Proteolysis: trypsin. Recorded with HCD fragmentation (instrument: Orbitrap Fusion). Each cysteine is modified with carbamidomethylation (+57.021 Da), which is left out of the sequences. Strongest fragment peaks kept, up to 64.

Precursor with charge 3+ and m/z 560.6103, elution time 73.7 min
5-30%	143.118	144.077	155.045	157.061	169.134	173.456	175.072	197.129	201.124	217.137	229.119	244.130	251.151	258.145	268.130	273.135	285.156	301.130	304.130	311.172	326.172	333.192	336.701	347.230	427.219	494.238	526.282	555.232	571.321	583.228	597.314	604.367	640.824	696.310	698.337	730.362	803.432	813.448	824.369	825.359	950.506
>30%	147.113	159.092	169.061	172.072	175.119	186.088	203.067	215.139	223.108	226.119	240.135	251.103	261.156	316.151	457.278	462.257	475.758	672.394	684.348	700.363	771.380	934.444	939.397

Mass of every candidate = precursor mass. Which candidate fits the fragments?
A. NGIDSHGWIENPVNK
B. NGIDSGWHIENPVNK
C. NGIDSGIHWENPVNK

B - NGIDSGWHIENPVNK. Matched ions (b and y): 11 for A, 13 for B and 10 for C.

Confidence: 99%
Peak assignments:
261.156,y2
172.072,b2
147.113,y1
316.151,int(IDS)
457.278,y4
159.092,immonium W
475.758,y8++
700.363,y6
813.448,y7
698.337,y12++
950.506,y8
285.156,b3
597.314,y10++
144.077,a2
244.130,y2-NH3
640.824,y11++
268.130,b3-NH3
571.321,y5
494.238,int(HIEN)
155.045,b2-NH3
311.172,int(NPV)
Probable co-eluting peptide: GQYSSAFGFR (2+, m/z 560.26): y1 175.119, b2 186.088, y4 526.282, y6 684.348, y7 771.380, y8 934.444